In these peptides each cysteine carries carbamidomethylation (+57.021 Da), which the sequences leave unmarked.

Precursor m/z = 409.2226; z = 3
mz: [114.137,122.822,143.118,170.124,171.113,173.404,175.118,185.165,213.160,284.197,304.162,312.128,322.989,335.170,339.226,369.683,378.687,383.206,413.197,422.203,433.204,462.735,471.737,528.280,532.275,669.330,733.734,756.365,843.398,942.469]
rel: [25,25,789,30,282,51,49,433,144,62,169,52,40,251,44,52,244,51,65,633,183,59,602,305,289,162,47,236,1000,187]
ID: AVIVSSHVEER (0.99)
Mods: none | Theoretical neutral mass: 1224.6463 Da | Matched intensity: 95% | Bonds covered: 9 of 10 | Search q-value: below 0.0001 | Protein match: Electron transfer flavoprotein subunit alpha (etfA, A0A0D8FSW0) | Location: 184-194 | Neutral mass: 1224.646 Da
Peak labels:
a2	143.12
b2	171.11
y1	175.12
internal VI-CO	185.17
internal VI	213.16
b3	284.20
y2	304.16
internal SSH	312.13
y5++	335.17
y6-H2O++	369.68
y6++	378.69
y7-H2O++	413.20
y7++	422.20
y3	433.20
y8-H2O++	462.74
y8++	471.74
y9++	528.28
y4	532.28
y5	669.33
y6	756.37
y7	843.40
y8	942.47

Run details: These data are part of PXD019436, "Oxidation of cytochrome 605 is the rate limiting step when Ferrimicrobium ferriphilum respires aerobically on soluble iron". In terms of species, the sample is from Ferrimicrobium acidiphilum DSM 19497. The sample was digested using trypsin. Acquisition details: instrument Orbitrap Fusion, fragmentation HCD.